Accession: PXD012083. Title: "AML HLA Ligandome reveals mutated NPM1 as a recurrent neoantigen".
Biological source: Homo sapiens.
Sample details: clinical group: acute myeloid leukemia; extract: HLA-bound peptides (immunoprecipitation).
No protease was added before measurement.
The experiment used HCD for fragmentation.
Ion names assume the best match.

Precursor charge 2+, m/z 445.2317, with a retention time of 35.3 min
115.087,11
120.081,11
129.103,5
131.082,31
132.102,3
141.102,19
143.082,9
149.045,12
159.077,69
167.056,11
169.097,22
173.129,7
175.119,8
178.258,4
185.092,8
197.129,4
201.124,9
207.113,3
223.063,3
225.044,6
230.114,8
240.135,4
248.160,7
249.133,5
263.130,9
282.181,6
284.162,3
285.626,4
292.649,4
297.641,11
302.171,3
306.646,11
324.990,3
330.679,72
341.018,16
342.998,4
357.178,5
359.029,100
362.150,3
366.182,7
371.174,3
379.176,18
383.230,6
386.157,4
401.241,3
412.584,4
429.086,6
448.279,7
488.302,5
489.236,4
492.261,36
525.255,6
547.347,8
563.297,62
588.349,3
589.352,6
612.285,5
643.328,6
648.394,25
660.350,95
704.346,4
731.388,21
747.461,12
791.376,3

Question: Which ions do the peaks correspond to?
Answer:
115.087 int AA-CO
131.082 a2
141.102 int AP-CO
143.082 int AA
159.077 b2
169.097 int AP
175.119 y1
230.114 b3
240.135 int AAP
282.181 int PAI
330.679 y6²⁺
362.150 y3-NH3
379.176 y3
383.230 int PAIT
492.261 y4
563.297 y5
643.328 y6-NH3
660.350 y6
731.388 y7

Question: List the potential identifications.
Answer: SAAPAITCR
Probability: 99%

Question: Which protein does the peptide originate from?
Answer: Proteasome inhibitor PI31 subunit (PSMF1, Q92530), residues 10 to 18.

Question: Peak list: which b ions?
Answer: b2 and b3.

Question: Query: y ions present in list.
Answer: y1, y3, y4, y5, y6 and y7.

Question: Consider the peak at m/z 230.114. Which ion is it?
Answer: The signal at m/z 230.114 is annotated b3: the first 3 residues (SAA), charge 1+.